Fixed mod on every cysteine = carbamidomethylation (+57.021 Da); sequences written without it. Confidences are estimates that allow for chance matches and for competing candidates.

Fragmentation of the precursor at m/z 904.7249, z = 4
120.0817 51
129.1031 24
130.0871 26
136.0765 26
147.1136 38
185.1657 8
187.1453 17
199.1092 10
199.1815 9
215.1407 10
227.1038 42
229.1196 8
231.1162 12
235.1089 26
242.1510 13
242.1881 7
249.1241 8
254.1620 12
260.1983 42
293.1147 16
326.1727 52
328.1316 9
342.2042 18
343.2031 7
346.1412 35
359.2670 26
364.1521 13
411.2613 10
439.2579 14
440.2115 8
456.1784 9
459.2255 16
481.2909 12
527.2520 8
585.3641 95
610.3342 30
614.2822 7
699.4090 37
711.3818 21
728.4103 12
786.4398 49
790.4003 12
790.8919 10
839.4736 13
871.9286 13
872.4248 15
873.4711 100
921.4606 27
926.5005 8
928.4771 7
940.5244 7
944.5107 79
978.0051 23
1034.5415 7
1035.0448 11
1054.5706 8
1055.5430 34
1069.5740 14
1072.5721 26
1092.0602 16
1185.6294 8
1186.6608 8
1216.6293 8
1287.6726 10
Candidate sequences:
1) RPQVETKTEFAYEYVLLDFTLQASSNPEVIK - 99%
Chemical formula: C165H255N39O52
Intensity explained: 90%
Bonds covered: 24 of 30
Protein match: Raftlin-2 (RFTN2, Q52LD8)
Taxon: Homo sapiens
Neutral mass: 3614.870 Da
Order not shown by the fragments: R1-P2, Q3-V4, Y12-E13, F19-L21, P27-E28
Explained peaks:
| m/z | ion |
|---|---|
| 873.4711 | y8+ |
| 585.3641 | y5+ |
| 944.5107 | y9+ |
| 326.1727 | internal PEV |
| 120.0817 | imm. F |
| 786.4398 | y7+ |
| 227.1038 | internal PE |
| 260.1983 | y2+ |
| 147.1136 | y1+ |
| 699.4090 | y6+ |
| 346.1412 | internal AYE-H2O |
| 1055.5430 | y10-NH3+ |
| 610.3342 | b5+ |
| 921.4606 | b15++ |
| 136.0765 | imm. Y |
| 235.1089 | internal AY |
| 1072.5721 | y10+ |
| 130.0871 | y1-NH3+ |
| 359.2670 | y3+ |
| 129.1031 | y1-H2O+ |
| 978.0051 | b16++ |
| 711.3818 | b6+ |
| 342.2042 | internal LLD |
| 187.1453 | internal TL-CO |
| 1092.0602 | b18++ |
| 293.1147 | internal YE |
| 872.4248 | b14++ M+1 |
| 1069.5740 | b9+ |
| 439.2579 | internal PEVI |
| 242.1510 | internal LQ |
| 839.4736 | b7+ |
| 364.1521 | internal AYE |
| 871.9286 | b14++ |
| 231.1162 | internal FT-H2O |
| 790.4003 | b13++ |
| 254.1620 | b2+ |
| 481.2909 | b4+ |
| 1035.0448 | b17++ M+1 |
| 199.1092 | internal PE-CO |
| 215.1407 | internal TL |
| 1287.6726 | b11+ |
| 456.1784 | internal YEY |
| 249.1241 | internal FT |
| 1216.6293 | b10+ |
| 229.1196 | internal VE |
| 926.5005 | y9-H2O+ |
| 940.5244 | b8+ |
| 1034.5415 | b17++ |
| 242.1881 | y2-H2O+ |

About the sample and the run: The origin of the sample is Homo sapiens. Protease: trypsin. Ion dissociation was performed by HCD.